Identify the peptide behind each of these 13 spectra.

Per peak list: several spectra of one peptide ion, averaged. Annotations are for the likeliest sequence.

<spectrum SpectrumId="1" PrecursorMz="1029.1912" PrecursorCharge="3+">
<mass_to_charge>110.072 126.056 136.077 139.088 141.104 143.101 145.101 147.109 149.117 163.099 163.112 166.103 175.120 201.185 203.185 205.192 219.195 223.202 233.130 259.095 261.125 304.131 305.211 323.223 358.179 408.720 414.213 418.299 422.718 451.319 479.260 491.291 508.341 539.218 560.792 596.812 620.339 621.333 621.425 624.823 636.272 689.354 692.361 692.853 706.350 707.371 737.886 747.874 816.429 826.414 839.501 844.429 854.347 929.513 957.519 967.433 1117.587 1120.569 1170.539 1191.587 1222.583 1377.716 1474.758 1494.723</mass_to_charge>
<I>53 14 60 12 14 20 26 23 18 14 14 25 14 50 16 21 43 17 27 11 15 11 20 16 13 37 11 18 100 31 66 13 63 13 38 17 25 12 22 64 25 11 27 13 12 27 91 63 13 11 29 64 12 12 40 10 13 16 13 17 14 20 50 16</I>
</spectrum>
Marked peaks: {"422.718": "b4^2+", "737.886": "y10^2+", "479.260": "b5^2+", "624.823": "b8^2+", "844.429": "b4", "508.341": "y2", "747.874": "b10-H2O^2+", "136.077": "imm. Y", "110.072": "imm. H", "1474.758": "y10", "957.519": "b5", "560.792": "b6^2+", "451.319": "y1", "839.501": "y5", "233.130": "internal PY-CO", "707.371": "b3", "636.272": "internal PPYYD", "620.339": "b2", "621.425": "y3", "305.211": "tag ion", "1377.716": "y9", "1120.569": "b6", "1494.723": "b10-H2O", "261.125": "internal PY", "539.218": "internal PYYD", "491.291": "b1", "1117.587": "y7", "816.429": "a4", "358.179": "internal PPY", "706.350": "b9^2+", "621.333": "b2 iso1", "929.513": "a5", "689.354": "y9^2+", "826.414": "b4-H2O", "414.213": "internal HIY"}
Call: [iTRAQ8plex]-WESHIYAGYTVPPYYDSMIGK[iTRAQ8plex]
Confidence: secure, 99%
Bond coverage: 15 of 20 | Protein: Biotin carboxylase (accC, P24182)

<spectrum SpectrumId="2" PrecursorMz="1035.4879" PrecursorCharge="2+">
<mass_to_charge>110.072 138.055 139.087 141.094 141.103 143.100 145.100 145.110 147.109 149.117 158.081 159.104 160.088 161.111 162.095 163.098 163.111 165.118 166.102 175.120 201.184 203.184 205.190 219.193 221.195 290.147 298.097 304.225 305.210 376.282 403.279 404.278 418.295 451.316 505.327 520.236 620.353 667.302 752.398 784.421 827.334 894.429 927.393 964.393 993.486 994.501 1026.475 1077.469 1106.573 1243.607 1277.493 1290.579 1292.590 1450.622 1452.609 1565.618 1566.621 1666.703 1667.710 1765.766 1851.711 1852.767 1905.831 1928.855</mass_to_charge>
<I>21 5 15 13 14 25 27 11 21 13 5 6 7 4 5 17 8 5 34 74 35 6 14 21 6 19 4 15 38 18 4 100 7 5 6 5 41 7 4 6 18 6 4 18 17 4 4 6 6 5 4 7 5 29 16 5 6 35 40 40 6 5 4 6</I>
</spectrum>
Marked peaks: {"404.278": "b1", "175.120": "y1", "620.353": "b3", "1667.710": "y14 iso1", "305.210": "tag ion", "1666.703": "y14", "1450.622": "y12", "110.072": "imm. H", "290.147": "y2", "964.393": "y7", "376.282": "a1", "827.334": "y6", "993.486": "b7", "1290.579": "y11", "667.302": "y5", "505.327": "b2", "1566.621": "y13 iso1", "894.429": "b6", "1077.469": "y8", "1106.573": "b8", "520.236": "y4", "1565.618": "y13", "1243.607": "b9", "1026.475": "parent-H2O^2+", "298.097": "internal HC[Carbamidomethyl]", "994.501": "b7 iso1"}
Call: [iTRAQ8plex]-VTDC[Carbamidomethyl]GGVLHC[Carbamidomethyl]FTEDR
Confidence: secure, 99%
Bond coverage: 12 of 14 | Protein: Uncharacterized metal-dependent hydrolase YcfH (ycfH, P0AFQ7)

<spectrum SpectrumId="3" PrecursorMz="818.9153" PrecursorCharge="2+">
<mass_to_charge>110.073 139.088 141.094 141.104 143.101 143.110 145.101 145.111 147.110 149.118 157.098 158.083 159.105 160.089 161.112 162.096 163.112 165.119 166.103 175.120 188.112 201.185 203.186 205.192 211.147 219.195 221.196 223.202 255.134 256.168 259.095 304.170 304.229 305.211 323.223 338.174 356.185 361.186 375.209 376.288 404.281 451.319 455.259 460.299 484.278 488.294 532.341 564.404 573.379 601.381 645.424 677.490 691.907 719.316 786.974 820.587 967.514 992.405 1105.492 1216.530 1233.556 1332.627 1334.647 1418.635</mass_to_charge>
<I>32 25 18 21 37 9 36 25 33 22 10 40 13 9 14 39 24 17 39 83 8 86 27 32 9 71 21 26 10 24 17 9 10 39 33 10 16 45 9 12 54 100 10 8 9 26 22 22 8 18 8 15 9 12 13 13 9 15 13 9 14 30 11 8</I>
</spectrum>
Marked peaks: {"175.120": "y1", "404.281": "b1", "361.186": "y3", "305.211": "tag ion", "532.341": "b2", "992.405": "y9", "1233.556": "y11", "1105.492": "y10", "719.316": "y6", "376.288": "a1", "1216.530": "y11-NH3", "645.424": "b3"}
Call: [iTRAQ8plex]-VQLSGEGWDADR
Confidence: secure, 99%
Bond coverage: 6 of 11 | Protein: Peptidase B (pepB, P37095)

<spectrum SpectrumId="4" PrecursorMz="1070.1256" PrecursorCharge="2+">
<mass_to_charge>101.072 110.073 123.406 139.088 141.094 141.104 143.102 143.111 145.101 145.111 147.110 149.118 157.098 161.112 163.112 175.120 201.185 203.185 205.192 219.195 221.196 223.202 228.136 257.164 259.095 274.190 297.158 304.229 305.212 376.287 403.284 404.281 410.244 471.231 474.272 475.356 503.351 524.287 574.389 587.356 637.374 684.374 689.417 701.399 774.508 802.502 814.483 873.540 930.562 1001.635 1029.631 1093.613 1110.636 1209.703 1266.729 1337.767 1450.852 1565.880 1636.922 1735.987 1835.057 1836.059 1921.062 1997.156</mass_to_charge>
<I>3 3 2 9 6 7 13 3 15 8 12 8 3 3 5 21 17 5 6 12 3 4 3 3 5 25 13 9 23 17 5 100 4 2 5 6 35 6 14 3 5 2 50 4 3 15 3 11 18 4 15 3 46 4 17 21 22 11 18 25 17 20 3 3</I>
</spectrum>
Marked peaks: {"404.281": "b1", "689.417": "b4", "1110.636": "y10", "503.351": "b2", "1735.987": "y17", "274.190": "y2", "305.212": "tag ion", "1450.852": "y14", "1337.767": "y13", "175.120": "y1", "930.562": "b7", "1636.922": "y16", "1266.729": "y12", "376.287": "a1", "1029.631": "b8", "802.502": "b5", "574.389": "b3", "297.158": "internal PAQ", "1565.880": "y15", "873.540": "b6", "524.287": "internal PAQIN", "475.356": "a2", "474.272": "y4", "637.374": "internal PAQINI", "701.399": "y6", "1001.635": "a8", "1209.703": "y11", "410.244": "internal PAQI", "1093.613": "y10-NH3", "257.164": "y2-NH3", "587.356": "y5", "774.508": "a5", "101.072": "imm. Q", "814.483": "y7", "157.098": "internal GV", "228.136": "internal IN", "684.374": "y6-NH3"}
Call: [iTRAQ8plex]-VVADIAGVPAQINIAEVR
Confidence: secure, 99%
Bond coverage: 14 of 17 | Protein: Small ribosomal subunit protein uS3 (rpsC, P0A7V3)

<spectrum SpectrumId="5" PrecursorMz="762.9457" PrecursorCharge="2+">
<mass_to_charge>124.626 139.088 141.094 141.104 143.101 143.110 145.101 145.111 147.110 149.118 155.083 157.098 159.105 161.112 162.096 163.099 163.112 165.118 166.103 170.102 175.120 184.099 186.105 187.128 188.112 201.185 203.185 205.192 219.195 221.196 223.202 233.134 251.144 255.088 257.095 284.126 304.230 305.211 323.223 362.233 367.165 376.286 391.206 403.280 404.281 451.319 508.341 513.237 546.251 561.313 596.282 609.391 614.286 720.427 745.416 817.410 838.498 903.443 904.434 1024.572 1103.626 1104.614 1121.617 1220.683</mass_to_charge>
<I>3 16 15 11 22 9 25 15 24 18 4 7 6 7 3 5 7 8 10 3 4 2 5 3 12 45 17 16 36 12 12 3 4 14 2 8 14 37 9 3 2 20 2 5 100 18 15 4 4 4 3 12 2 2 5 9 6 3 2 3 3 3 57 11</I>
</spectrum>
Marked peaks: {"404.281": "b1", "1121.617": "y8", "305.211": "tag ion", "376.286": "a1", "451.319": "y1", "508.341": "y2", "609.391": "y3", "284.126": "internal PGE", "838.498": "y5", "513.237": "internal PGETQ", "561.313": "y8^2+", "1024.572": "y7", "614.286": "internal PGETQT", "720.427": "y4-NH3"}
Call: [iTRAQ8plex]-VPGETQTGK[iTRAQ8plex]
Confidence: secure, 99%
Bond coverage: 6 of 8 | Protein: Chaperone protein DnaJ (dnaJ, P08622)

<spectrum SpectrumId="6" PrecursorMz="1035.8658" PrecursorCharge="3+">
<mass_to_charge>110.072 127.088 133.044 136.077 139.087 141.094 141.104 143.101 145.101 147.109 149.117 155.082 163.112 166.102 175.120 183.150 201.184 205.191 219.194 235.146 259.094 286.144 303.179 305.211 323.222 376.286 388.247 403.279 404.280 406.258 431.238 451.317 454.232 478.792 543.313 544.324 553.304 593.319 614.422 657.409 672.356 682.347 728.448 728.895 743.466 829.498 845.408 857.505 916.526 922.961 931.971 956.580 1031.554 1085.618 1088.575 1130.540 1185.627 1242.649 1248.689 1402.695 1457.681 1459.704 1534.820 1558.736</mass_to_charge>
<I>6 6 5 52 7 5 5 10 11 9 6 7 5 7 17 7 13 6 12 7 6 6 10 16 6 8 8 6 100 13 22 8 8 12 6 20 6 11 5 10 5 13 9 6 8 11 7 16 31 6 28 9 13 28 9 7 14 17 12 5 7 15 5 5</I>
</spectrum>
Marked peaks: {"404.280": "b1", "136.077": "imm. Y", "916.526": "y8", "1085.618": "b7", "431.238": "y3", "544.324": "y4", "175.120": "y1", "1242.649": "y12", "305.211": "tag ion", "857.505": "b5", "1459.704": "y14", "1185.627": "y11", "1031.554": "y9", "682.347": "internal PLENVE", "1248.689": "b8", "829.498": "y7", "593.319": "y11^2+", "303.179": "y2", "657.409": "y5", "956.580": "b6", "728.448": "y6", "1088.575": "y10", "743.466": "b4", "454.232": "internal PLEN", "376.286": "a1", "155.082": "internal GP", "286.144": "internal VAD", "553.304": "internal PLENV", "127.088": "internal GP-CO", "1402.695": "y13", "133.044": "imm. C(cam)", "614.422": "b3"}
Call: [iTRAQ8plex]-VPLENVEYVADLGC[Carbamidomethyl]GPGN[Deamidated]STALLQQR
Confidence: secure, 99%
Bond coverage: 21 of 25 | Protein: Trans-aconitate 2-methyltransferase (tam, P76145)

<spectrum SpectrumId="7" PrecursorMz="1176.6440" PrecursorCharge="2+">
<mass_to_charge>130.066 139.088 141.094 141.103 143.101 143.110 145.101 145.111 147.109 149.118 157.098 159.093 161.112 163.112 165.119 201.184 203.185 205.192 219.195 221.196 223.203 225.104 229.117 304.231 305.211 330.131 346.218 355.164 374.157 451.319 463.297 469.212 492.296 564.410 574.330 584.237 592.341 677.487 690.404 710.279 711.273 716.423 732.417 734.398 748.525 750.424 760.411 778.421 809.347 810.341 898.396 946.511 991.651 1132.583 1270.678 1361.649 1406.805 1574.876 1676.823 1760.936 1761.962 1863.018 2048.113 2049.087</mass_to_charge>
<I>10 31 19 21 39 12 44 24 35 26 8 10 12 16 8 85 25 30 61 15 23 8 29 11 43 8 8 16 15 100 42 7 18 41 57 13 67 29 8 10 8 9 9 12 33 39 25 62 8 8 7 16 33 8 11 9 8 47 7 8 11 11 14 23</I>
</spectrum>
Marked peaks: {"451.319": "y1", "592.341": "b2", "778.421": "b3", "574.330": "b2-H2O", "1574.876": "y13", "305.211": "tag ion", "463.297": "a1", "564.410": "y2", "750.424": "a3", "748.525": "y4", "991.651": "y7", "677.487": "y3", "760.411": "b3-H2O", "355.164": "internal PAGE", "946.511": "b5", "584.237": "internal PAGEND", "1761.962": "y14 iso1", "159.093": "imm. W", "1361.649": "b9", "1132.583": "b7", "1760.936": "y14", "469.212": "internal PAGEN"}
Call: [iTRAQ8plex]-WTWPAGENDGSVALLK[iTRAQ8plex]
Confidence: secure, 99%
Bond coverage: 9 of 15 | Protein: Phosphatidylserine decarboxylase proenzyme (psd, P0A8K1)

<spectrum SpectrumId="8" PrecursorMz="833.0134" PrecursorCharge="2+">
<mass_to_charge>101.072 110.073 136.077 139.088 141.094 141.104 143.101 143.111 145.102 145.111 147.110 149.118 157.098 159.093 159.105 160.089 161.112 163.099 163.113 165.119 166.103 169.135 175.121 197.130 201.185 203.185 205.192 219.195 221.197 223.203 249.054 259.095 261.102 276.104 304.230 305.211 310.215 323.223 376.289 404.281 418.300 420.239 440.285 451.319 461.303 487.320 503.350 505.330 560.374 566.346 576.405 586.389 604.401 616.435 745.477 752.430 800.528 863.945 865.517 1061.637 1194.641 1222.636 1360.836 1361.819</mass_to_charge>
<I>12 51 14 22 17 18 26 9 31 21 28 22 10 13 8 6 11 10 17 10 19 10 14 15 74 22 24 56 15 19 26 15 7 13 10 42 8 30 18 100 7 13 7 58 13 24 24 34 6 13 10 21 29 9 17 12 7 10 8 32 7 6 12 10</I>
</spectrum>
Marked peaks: {"404.281": "b1", "451.319": "y1", "305.211": "tag ion", "505.330": "b2", "1061.637": "y6", "604.401": "b3", "487.320": "b2-H2O", "586.389": "b3-H2O", "376.289": "a1", "566.346": "y2", "159.093": "imm. W", "752.430": "y3", "576.405": "a3", "310.215": "internal PVL", "865.517": "y4", "800.528": "b5"}
Call: [iTRAQ8plex]-VTVPVLWDK[iTRAQ8plex]
Confidence: secure, 99%
Bond coverage: 7 of 8 | Protein: Glutathionyl-hydroquinone reductase YqjG (yqjG, P42620)

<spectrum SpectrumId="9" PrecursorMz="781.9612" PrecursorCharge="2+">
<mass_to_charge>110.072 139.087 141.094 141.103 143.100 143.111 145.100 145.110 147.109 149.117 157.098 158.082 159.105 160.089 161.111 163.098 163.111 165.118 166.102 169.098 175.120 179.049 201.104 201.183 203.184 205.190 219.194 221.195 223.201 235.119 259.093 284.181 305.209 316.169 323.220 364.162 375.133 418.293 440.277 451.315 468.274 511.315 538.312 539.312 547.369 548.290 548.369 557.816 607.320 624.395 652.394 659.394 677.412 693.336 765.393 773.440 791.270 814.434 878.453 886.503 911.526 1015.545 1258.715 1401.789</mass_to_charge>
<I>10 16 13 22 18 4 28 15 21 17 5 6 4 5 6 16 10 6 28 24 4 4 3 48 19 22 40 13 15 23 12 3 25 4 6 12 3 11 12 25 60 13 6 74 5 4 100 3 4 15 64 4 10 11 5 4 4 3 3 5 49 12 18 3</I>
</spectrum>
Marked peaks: {"548.369": "y2", "539.312": "b2", "652.394": "b3", "468.274": "b1", "911.526": "y5", "305.209": "tag ion", "451.315": "y1", "235.119": "internal PH", "624.395": "a3", "511.315": "a2", "440.277": "a1", "1015.545": "b6", "364.162": "internal PHE", "110.072": "imm. H", "677.412": "y3", "886.503": "b5", "773.440": "parent-NH3^2+", "659.394": "y3-H2O"}
Call: [iTRAQ8plex]-YAIPHEPK[iTRAQ8plex]
Confidence: secure, 99%
Bond coverage: 6 of 7

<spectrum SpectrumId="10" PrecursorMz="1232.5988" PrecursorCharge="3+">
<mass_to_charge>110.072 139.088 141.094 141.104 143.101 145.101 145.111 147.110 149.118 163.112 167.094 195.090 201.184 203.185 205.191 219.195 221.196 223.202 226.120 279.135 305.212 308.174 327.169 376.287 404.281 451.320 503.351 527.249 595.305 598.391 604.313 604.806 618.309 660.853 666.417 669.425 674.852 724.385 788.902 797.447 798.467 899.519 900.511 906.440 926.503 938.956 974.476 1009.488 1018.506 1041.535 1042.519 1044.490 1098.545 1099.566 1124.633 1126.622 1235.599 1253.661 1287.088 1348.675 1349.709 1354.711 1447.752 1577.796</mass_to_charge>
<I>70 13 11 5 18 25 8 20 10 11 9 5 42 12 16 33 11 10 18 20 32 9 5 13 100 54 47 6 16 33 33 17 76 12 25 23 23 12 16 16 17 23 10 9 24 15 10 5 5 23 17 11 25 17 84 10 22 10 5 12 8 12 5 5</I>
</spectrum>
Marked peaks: {"404.281": "b1", "1124.633": "y7", "618.309": "b8^2+", "110.072": "imm. H", "451.320": "y1", "503.351": "b2", "598.391": "y2", "305.212": "tag ion", "1098.545": "b7", "666.417": "b3", "926.503": "b5", "669.425": "y3", "899.519": "y5", "674.852": "b9^2+", "1041.535": "b6", "1235.599": "b8", "226.120": "internal PQ", "798.467": "y4", "1099.566": "b7 iso1", "788.902": "b11^2+", "797.447": "b4", "938.956": "b14^2+", "376.287": "a1", "1348.675": "b9", "1354.711": "y9", "724.385": "b10^2+", "900.511": "y5 iso1", "974.476": "b15^2+", "1253.661": "y8", "308.174": "internal GHI", "167.094": "internal GH-CO", "527.249": "internal PQTEA", "195.090": "internal GH", "1447.752": "b10", "1009.488": "b16-NH3^2+", "327.169": "internal PQT"}
Call: [iTRAQ8plex]-VVYMEN[Deamidated]GHIVEQGDASC[Carbamidomethyl]FTEPQTEAFK[iTRAQ8plex]
Confidence: secure, 99%
Bond coverage: 21 of 26 | Protein: Arginine transport ATP-binding protein ArtP (artP, P0AAF6)

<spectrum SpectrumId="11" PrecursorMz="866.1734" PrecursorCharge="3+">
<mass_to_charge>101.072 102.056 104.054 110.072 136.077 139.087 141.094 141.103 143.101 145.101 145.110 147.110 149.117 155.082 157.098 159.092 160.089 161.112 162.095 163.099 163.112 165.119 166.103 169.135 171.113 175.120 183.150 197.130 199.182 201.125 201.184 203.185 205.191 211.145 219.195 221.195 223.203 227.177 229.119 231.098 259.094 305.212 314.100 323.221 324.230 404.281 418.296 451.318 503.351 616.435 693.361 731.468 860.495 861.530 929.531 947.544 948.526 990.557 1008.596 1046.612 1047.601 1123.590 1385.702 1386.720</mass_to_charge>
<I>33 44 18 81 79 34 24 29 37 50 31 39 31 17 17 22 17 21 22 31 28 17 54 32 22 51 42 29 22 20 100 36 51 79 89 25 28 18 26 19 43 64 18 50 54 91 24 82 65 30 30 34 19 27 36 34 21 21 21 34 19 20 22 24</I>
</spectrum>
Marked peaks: {"404.281": "b1", "136.077": "imm. Y", "503.351": "b2", "305.212": "tag ion", "102.056": "imm. E", "929.531": "b6-H2O", "731.468": "b4", "947.544": "b6", "1046.612": "b7", "101.072": "imm. Q", "616.435": "b3", "860.495": "b5", "1047.601": "y16^2+"}
Call: [iTRAQ8plex]-VVIDESVIDGQSK[iTRAQ8plex]PLLIY
Confidence: probable, 90%
Bond coverage: 7 of 17 | Protein: ATP-dependent Clp protease ATP-binding subunit ClpX (clpX, P0A6H1)

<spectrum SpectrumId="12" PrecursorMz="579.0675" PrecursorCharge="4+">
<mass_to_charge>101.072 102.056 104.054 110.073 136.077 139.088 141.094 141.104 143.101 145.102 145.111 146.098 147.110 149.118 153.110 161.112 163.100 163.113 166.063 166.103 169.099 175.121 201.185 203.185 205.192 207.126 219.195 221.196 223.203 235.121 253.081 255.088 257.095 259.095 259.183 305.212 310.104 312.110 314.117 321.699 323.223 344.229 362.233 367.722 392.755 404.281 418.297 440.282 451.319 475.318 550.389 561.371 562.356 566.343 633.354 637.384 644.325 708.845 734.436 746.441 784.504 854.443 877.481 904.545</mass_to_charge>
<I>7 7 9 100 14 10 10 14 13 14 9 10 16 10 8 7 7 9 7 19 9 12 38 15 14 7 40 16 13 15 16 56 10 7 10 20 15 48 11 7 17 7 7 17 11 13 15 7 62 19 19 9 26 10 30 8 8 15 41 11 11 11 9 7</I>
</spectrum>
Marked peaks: {"110.073": "imm. H", "451.319": "y1", "633.354": "b3", "305.212": "tag ion", "550.389": "y2", "708.845": "b10^2+", "404.281": "b1", "392.755": "y4^2+", "784.504": "y4", "746.441": "b4", "104.054": "imm. M", "877.481": "b5", "644.325": "b9^2+", "344.229": "y3^2+", "102.056": "imm. E"}
Call: [iTRAQ8plex]-VNDIMHTGDEIPHVK[iTRAQ8plex]
Confidence: secure, 99%
Bond coverage: 10 of 14 | Protein: Arabinose 5-phosphate isomerase KdsD (kdsD, P45395)

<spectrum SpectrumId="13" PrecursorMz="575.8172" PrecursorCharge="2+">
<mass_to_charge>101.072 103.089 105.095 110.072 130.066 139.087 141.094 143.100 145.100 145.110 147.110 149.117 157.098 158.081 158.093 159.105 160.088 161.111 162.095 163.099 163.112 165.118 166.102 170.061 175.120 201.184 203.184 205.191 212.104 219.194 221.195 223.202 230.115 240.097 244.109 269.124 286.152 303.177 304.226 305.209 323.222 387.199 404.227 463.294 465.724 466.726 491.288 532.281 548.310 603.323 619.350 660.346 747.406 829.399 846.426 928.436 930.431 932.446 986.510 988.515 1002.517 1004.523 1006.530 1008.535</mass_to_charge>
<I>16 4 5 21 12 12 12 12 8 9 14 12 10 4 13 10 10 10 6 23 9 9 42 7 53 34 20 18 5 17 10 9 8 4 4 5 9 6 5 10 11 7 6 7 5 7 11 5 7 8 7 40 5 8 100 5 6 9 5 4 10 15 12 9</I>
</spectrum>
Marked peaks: {"175.120": "y1", "660.346": "y6", "101.072": "imm. Q", "158.093": "y1-NH3", "491.288": "b1", "305.209": "tag ion", "286.152": "y2-NH3", "603.323": "y5", "463.294": "a1", "548.310": "b2", "619.350": "b3", "387.199": "y3-NH3", "303.177": "y2", "404.227": "y3", "747.406": "b4", "532.281": "y4"}
Call: [iTRAQ8plex]-WGAQTQR
Confidence: secure, 99%
Bond coverage: 6 of 6 | Protein: Fumarate hydratase class II (fumC, P05042)

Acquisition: The material is from Escherichia coli. The fragments were produced by HCD.